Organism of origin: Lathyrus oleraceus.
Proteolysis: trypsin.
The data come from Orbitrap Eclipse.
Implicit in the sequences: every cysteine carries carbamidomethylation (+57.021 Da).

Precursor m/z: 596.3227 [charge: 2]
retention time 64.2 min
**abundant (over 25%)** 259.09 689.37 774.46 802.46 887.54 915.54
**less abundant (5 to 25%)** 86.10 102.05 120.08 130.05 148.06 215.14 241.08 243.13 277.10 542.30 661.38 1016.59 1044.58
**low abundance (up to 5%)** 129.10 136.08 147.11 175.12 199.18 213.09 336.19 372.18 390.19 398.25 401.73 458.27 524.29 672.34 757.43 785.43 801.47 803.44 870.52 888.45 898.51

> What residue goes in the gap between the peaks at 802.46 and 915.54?
Gap: 113.08 | Match: leucine or isoleucine (L/I) | Residue mass: 113.08

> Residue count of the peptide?
The peptide is 10 residues long.

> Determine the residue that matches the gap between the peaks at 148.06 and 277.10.
Measured gap 129.04 versus residue mass 129.04: a match to glutamate (E).

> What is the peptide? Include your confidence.
RIQGSFILEE
Probability correct: 99%

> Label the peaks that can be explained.
86.10: Imm-L/I
102.05: Imm-E
120.08: Imm-F
130.05: y1-H2O
148.06: y1
215.14: int LE-CO
243.13: int LE
259.09: y2-H2O
277.10: y2
336.19: b6-H2O++
372.18: y3-H2O
390.19: y3
398.25: b3
401.73: b7++
524.29: b5-H2O
542.30: b5
661.38: a6
672.34: b6-NH3
689.37: b6
774.46: a7
785.43: b7-NH3
802.46: b7
887.54: a8
898.51: b8-NH3
915.54: b8
1016.59: a9
1044.58: b9

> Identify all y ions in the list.
y1, y2 and y3.

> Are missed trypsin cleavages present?
1 altogether: after R1.

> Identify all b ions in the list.
b3, b5, b6, b7, b8 and b9.

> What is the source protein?
Chromophore lyase CRL, chloroplastic (KIW84_051812, A0A9D4WL17, Pisum sativum), residues 252 to 261.